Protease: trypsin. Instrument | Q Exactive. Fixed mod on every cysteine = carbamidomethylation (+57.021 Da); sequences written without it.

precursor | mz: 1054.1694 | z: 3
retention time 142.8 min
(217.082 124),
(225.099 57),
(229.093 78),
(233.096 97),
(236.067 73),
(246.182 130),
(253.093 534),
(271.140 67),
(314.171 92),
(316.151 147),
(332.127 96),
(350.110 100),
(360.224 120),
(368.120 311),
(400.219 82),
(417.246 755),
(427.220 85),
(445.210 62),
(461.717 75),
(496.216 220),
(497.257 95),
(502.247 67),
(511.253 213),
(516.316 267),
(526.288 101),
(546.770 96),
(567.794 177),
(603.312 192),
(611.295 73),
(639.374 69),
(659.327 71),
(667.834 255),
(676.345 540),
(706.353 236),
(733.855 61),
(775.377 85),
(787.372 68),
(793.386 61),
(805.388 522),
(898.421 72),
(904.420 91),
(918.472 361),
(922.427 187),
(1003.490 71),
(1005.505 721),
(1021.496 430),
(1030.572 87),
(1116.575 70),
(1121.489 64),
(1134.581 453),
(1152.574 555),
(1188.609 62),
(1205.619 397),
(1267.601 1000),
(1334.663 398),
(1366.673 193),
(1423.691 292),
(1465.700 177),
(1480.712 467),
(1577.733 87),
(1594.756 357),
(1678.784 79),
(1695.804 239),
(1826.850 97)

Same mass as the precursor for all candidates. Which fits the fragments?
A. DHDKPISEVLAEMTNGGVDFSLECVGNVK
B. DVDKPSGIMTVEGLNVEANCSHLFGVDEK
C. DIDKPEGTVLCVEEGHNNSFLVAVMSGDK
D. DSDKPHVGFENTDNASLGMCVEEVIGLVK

A
Looking at matched b and y ions, we get 32 for A, 0 for B, 2 for C and 1 for D.

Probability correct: 99%
Identified fragments: y11 = 1267.601; y4 = 417.246; y9 = 1005.505; y10 = 1152.574; y6 = 676.345; b2 = 253.093; y7 = 805.388; y14 = 1480.712; b10 = 1134.581; b9 = 1021.496; b12 = 1334.663; b11 = 1205.619; y8 = 918.472; y15 = 1594.756; b3 = 368.120; y13 = 1423.691; y5 = 516.316; b12²⁺ = 667.834; y16 = 1695.804; b6 = 706.353; b4 = 496.216; b9²⁺ = 511.253; y12 = 1366.673; b11²⁺ = 603.312; b8 = 922.427; b10²⁺ = 567.794; b13 = 1465.700; SEV internal = 316.151; y2 = 246.182; SE internal = 217.082; y3 = 360.224; PISEV internal = 526.288; b3-H2O = 350.110; MT internal = 233.096; y17 = 1826.850; AEM internal = 332.127; LAE internal = 314.171; b8-H2O = 904.420; y15-NH3 = 1577.733; b7-H2O = 775.377; PISE internal = 427.220; y4-NH3 = 400.219; y16-NH3 = 1678.784; NGG internal = 229.093; b8²⁺ = 461.717; b9-H2O = 1003.490; b10-H2O = 1116.575; PISEVL internal = 639.374; y7-H2O = 787.372; VGN internal = 271.140; b9-H2O²⁺ = 502.247; LAEM internal = 445.210; b7 = 793.386; a2 = 225.099